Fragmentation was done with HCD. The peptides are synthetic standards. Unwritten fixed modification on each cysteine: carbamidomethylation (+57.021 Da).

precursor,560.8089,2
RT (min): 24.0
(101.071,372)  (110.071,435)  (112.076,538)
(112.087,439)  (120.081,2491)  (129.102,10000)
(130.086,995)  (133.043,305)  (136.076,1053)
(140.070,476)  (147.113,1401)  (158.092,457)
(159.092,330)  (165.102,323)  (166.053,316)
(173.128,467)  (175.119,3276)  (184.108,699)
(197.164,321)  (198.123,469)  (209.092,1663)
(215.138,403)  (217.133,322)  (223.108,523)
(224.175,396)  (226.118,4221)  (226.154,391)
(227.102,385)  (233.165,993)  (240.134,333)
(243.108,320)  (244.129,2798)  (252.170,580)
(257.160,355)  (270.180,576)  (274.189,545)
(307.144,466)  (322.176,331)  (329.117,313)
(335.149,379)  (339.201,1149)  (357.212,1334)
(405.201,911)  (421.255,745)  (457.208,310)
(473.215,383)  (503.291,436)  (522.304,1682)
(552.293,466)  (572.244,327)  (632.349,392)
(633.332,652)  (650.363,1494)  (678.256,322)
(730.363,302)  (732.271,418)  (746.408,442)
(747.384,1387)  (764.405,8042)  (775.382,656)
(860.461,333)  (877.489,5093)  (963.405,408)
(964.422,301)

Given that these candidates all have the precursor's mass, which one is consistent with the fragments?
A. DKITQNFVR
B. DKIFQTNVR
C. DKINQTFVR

Candidate C. Counting the matched b and y ions gives 8 for A, 8 for B and 10 for C.

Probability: 99%
Interpreted peaks: y1 (175.119), y2 (274.189), y3 (421.255), y4 (522.304), y5 (650.363), y6 (764.405), y7 (877.489), y8^2 (503.291), b2 (244.129), b3 (357.212), y1-NH3 (158.092), y2-NH3 (257.160), y5-H2O (632.349), y5-NH3 (633.332), y6-NH3 (747.384), y7-NH3 (860.461), b2-H2O (226.118), b2-NH3 (227.102), b3-H2O (339.201), parent-NH3^2 (552.293), int NQ (243.108), imm Q (101.071), imm R-NH3 (112.087), imm F (120.081)